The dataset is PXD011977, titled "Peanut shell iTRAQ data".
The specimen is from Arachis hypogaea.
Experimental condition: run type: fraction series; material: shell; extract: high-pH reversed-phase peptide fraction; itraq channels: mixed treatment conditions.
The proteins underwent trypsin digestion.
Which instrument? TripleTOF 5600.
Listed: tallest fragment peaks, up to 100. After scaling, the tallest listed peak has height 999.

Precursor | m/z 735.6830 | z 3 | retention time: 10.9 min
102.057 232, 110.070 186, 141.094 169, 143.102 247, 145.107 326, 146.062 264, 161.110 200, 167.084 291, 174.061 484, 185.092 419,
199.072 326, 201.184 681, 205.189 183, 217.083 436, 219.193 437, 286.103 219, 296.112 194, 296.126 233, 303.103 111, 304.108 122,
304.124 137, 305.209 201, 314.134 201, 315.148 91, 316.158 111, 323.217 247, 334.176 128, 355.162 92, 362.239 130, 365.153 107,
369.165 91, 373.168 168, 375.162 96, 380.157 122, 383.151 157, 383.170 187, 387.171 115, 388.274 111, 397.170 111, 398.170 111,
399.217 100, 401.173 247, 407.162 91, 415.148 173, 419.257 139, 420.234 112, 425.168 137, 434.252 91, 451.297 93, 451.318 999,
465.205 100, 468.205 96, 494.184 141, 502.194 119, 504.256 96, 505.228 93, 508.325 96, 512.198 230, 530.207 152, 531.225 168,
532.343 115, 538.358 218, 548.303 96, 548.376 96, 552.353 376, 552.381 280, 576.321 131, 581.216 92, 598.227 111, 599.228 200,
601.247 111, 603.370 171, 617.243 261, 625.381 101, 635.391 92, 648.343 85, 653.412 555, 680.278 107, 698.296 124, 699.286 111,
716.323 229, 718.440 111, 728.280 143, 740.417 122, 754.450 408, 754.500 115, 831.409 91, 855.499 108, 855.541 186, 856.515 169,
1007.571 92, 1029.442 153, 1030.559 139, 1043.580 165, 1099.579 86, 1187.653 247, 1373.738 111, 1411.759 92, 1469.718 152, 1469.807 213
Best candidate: (ac)-MEPSESESVGSSTTTTTK(itraq8) (0.99)
Modified residues: acetylation on the N-terminus and an iTRAQ 8-plex tag on K18 | Error: -1.7 ppm | Share of listed intensity explained: 25% | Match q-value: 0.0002 | Measured neutral mass: 2204.027 Da | Residues whose order the peaks leave open: P3-E7, S8-V9, G10-S11, S12-T13
What each peak is:
a1	146.062
b1	174.061
b2	303.103
int. EPS	314.134
int. ESVG	373.168
y5-H2O^2+	419.257
y1	451.318
int. PSESE	530.207
b5-H2O	598.227
int. PSESES	617.243
y3-H2O	635.391
y3	653.412
y4	754.450
y5	855.499
y7	1043.580
y9	1187.653
y11	1373.738